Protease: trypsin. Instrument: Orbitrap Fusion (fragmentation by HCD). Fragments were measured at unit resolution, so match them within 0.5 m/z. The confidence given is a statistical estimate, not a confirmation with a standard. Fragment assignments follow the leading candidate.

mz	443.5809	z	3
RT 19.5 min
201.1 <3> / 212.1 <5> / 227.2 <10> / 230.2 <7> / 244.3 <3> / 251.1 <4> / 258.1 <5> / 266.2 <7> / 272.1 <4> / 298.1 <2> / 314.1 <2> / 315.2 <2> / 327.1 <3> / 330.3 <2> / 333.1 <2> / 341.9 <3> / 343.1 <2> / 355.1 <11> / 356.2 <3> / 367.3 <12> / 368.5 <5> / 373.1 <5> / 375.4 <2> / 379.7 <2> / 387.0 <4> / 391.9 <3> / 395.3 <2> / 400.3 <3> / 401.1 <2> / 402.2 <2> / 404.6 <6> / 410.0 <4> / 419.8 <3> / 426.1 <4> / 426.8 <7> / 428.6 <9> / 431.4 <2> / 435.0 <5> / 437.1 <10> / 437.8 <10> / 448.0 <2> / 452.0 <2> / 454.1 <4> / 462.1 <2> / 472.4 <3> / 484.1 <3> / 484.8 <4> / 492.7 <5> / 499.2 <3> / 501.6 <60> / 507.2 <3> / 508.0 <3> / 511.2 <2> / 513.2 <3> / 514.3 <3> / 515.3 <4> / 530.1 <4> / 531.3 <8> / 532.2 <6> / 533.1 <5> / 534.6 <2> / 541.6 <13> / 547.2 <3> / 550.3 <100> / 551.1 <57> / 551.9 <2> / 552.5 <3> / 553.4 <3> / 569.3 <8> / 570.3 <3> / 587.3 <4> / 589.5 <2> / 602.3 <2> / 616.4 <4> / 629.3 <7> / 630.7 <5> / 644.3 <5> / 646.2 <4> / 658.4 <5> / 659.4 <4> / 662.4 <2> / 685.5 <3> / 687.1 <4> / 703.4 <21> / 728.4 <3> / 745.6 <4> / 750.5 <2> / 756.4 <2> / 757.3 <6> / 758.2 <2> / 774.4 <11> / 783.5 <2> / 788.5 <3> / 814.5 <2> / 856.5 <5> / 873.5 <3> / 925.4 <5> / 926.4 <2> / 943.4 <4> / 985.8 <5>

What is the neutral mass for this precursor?
By the relation M = (m/z − 1.00728) × 3, M is 1327.721 Da.

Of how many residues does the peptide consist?
Its length is 11 residues.

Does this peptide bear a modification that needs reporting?
No.

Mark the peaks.
531.3  y4
873.5  y7
437.1  y7^2
501.6  y8^2
550.3  y9^2
367.3  y9^3
230.2  b2
541.6  y9-18^2
428.6  y7-18^2 or y7-17^2

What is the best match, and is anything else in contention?
TKPEQVDTVRR, 0.99

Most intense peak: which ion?
Assignment for m/z 550.3: y9^2, i.e. the last 9 residues (PEQVDTVRR), charge 2+.